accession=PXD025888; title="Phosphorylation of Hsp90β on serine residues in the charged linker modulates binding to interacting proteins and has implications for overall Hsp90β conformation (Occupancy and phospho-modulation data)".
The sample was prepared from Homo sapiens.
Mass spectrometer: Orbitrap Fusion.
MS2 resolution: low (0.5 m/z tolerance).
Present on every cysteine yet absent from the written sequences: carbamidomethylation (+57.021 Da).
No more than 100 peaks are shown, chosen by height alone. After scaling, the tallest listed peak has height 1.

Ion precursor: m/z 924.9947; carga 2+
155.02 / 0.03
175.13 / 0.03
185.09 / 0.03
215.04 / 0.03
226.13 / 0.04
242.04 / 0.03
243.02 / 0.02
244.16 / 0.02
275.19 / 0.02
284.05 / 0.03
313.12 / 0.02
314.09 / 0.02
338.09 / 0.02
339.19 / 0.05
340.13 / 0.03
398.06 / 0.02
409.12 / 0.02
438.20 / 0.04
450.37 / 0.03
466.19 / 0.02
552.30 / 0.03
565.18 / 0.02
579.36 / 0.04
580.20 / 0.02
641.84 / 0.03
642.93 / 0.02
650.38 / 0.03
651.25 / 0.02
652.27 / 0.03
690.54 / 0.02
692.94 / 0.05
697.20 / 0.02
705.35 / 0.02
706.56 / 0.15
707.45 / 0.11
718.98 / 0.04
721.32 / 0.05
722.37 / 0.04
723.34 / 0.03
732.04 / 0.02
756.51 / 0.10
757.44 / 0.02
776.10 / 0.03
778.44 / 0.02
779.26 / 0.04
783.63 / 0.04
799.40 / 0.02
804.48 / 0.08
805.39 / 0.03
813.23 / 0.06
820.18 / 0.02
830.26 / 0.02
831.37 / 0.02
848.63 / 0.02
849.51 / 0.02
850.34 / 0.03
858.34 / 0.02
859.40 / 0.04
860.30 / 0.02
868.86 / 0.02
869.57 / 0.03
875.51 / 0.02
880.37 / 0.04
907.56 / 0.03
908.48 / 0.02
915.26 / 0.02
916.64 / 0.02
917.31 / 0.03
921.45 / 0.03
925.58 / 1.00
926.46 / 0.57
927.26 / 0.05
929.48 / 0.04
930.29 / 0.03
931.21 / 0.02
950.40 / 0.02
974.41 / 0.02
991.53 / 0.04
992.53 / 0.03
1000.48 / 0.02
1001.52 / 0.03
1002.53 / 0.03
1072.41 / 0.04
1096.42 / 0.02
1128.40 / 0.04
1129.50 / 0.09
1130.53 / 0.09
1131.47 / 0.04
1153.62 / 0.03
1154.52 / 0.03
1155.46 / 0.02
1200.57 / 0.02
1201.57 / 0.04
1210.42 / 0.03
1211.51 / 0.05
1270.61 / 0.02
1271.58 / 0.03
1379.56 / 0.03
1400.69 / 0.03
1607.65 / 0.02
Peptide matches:
* LQAHEAAHAAAGPGEVLAK[Label:13C(6)15N(2)], probability 99%
Explained intensity: 16%; Bonds covered: 13 of 18; Protein: Zinc finger protein 574 (ZNF574, Q6ZN55); Residues: 682-700; Order taken from the database: L1-Q2, A7-H8, G12-E15
Labelled peaks: 155.02 = y1; 226.13 = y2; 242.04 = b2; 313.12 = b3; 339.19 = y3; 438.20 = y4; 450.37 = b4; 579.36 = b5; 650.38 = b6; 706.56 = b15²⁺; 778.44 = y8; 804.48 = y17²⁺; 858.34 = b8; 929.48 = b9; 991.53 = y11; 992.53 = y11 13C; 1000.48 = b10; 1270.61 = y14; 1607.65 = y17